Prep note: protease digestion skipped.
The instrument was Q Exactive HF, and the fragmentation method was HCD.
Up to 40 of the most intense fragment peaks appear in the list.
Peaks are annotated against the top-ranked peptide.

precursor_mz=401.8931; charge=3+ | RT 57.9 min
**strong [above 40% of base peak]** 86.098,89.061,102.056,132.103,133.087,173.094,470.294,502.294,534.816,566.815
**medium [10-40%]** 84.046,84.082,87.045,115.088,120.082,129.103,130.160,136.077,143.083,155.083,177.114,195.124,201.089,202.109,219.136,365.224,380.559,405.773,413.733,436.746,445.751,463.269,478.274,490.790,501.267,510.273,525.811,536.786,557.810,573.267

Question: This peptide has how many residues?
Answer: 10 residues.

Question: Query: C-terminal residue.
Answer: That is leucine or isoleucine (L/I).

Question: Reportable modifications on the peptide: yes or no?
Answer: Yes; oxidation on M9.

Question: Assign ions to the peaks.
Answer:
mz,ion
132.103,y1
502.294,y8^2+
566.815,y9^2+
201.089,b2
413.733,b7^2+
463.269,b8^2+
536.786,b9^2+
470.294,y8-CH4SO^2+
534.816,y9-CH4SO^2+
557.810,y9-H2O^2+
173.094,a2
380.559,prec-CH4SO^3+
84.046,E-H2O immonium
86.098,L/I immonium
102.056,E immonium

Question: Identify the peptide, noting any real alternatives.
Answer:
- AEERALRVM[Oxidation]L, probability 99%

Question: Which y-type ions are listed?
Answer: y1, y8 and y9.

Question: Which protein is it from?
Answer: Programmed cell death protein 7 (PDCD7, Q8N8D1), residues 368 to 377.

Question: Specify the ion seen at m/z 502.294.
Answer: That peak, m/z 502.294, is y8^2+: the last 8 residues (ERALRVML), charge 2+.

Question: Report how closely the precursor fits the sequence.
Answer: The calculated value is m/z 401.8887, and the resulting error is +11.1 ppm.